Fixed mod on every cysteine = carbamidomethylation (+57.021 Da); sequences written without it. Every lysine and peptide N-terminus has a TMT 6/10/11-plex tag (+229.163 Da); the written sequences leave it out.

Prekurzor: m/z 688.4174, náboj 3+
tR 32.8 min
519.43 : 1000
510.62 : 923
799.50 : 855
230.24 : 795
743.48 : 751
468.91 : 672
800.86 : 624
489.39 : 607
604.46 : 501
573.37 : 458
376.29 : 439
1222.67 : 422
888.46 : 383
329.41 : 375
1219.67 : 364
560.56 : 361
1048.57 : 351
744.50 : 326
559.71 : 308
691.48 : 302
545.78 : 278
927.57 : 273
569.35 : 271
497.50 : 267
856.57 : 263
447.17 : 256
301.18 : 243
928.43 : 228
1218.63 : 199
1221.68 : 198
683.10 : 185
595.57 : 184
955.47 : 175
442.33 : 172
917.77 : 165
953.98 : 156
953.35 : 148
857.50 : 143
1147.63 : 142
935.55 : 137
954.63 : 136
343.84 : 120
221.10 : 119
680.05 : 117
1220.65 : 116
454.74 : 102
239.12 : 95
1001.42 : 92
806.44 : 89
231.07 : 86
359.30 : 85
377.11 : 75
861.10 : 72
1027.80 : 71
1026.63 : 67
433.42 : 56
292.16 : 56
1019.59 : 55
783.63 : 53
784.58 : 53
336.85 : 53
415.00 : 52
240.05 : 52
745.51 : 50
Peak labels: 343.84 y5++ or b5++ | 359.30 y1-NH3+ | 376.29 y1+ | 377.11 y1+ M+1 | 468.91 b7++ | 519.43 b8++ | 573.37 b4+ | 595.57 b10-H2O++ | 604.46 b10++ | 743.48 y6+ | 744.50 y6+ M+1 | 799.50 b6+ | 856.57 y7+ | 857.50 y7+ M+1 | 927.57 y8+ | 1019.59 b8-H2O+ | 1026.63 y9+
Peptide candidates:
1. QSGAIIHTVALGPAAAK [secure, 99%]
Formula: C87[13C]8H161N23[15N]2O25; Precursor error: -0.0 ppm; Bonds covered: 8 of 16; Protein: Calcium-activated chloride channel regulator 1 (Clca1, Q9D7Z6)

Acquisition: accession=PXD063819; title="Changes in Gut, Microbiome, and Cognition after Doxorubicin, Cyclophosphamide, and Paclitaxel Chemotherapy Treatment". Biological source: Mus musculus. Digestion: trypsin. Data were collected on Orbitrap Eclipse. Low-resolution MS/MS; allow 0.5 m/z on fragment masses.